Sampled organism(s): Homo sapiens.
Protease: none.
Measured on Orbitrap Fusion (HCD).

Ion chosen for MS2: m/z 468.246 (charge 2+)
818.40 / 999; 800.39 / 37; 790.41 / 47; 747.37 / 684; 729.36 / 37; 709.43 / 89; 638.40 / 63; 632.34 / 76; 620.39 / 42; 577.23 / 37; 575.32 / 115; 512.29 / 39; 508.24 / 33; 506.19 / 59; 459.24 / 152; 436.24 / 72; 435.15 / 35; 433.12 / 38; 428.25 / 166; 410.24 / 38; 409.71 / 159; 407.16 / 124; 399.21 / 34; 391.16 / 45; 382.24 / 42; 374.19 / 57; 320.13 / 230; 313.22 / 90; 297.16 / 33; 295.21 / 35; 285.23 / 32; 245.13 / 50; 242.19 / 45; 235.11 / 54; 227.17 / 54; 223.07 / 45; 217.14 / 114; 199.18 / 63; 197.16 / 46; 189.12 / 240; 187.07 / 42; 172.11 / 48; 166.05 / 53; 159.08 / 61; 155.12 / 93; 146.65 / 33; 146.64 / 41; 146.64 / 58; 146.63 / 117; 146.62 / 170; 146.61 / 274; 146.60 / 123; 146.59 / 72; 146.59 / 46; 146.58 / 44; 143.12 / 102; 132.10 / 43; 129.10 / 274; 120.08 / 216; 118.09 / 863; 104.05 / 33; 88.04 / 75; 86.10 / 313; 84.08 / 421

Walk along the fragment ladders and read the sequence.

Neutral mass 934.477 Da (precursor m/z 468.246, 2+).

Start at 19.018 (water plus a proton) and follow the y series from the C-terminus:
y1 118.09: +99.07 = V
y2 189.12: +71.03 = A
y(n) 508.24: +319.12 = a gap of unknown composition
MH+ - last y ion: 427.24 = a gap of unknown composition

b series (read from the N-terminus; start 1.007, a proton):
b2 242.19: +241.18 = a mass that would fit K + L/I
b3 313.22: +71.03 = A
b4 428.25: +115.03 = D
b5 575.32: +147.07 = F
b6 632.34: +57.02 = G
b7 747.37: +115.03 = D
b8 818.40: +71.03 = A
From: last b ion; to: whole peptide (MH+ - H2O); difference: 99.07 = V

Result: [gap 241.18]ADFGDAV, incomplete where a mass is shown.

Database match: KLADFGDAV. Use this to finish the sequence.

Gap 241.18 -> KL (241.179)
Total: 934.476 Da calculated, 934.477 Da from the precursor.

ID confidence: confident
Fragment ions:
84.08  immonium K-NH3
86.10  immonium L/I
88.04  immonium D
118.09  y1
120.08  immonium F
159.08  internal AD-CO
187.07  internal AD
189.12  y2
242.19  b2
285.23  a3
295.21  b3-H2O
313.22  b3
320.13  internal DFG
374.19  b7++
391.16  internal ADFG
409.71  b8++
410.24  b4-H2O
428.25  b4
435.15  internal DFGD
459.24  parent-H2O++
508.24  y5
575.32  b5
632.34  b6
729.36  b7-H2O
747.37  b7
790.41  a8
800.39  b8-H2O
818.40  b8